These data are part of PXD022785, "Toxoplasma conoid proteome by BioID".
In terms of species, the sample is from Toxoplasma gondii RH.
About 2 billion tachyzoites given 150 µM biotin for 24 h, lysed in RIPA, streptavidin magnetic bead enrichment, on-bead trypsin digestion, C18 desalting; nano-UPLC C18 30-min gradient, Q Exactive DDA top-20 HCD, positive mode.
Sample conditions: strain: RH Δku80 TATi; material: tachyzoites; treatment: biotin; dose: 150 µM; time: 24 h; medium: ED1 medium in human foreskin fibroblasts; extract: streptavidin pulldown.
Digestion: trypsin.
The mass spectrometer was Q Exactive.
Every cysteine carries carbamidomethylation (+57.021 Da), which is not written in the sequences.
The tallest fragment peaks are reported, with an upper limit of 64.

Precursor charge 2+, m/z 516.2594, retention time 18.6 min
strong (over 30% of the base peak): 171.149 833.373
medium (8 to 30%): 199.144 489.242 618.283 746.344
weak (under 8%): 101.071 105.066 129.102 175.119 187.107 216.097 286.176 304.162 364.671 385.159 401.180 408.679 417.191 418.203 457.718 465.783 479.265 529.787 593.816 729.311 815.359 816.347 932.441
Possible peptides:
1. VVSQEANER (confident)
Chemical formula: C41H70N14O17
Calculated mass: 1030.5043 Da
Error: -0.1 ppm
Backbone bonds with an ion: 8 of 8
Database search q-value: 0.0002
Source protein: Myosin-B/C (O00936)
Taxon: Toxoplasma gondii
Residues the ladder does not order: none
Assignments: 175.12 (y1); 304.16 (y2); 418.20 (y3); 489.24 (y4); 618.28 (y5); 746.34 (y6); 833.37 (y7); 417.19 (y7²⁺); 932.44 (y8); 199.14 (b2); 286.18 (b3); 401.18 (y3-NH3); 729.31 (y6-NH3); 364.67 (y6-H2O²⁺); 815.36 (y7-H2O); 816.35 (y7-NH3); 408.68 (y7-NH3²⁺); 457.72 (y8-H2O²⁺); 171.15 (a2); 187.11 (int VS); 216.10 (int SQ); 101.07 (imm Q)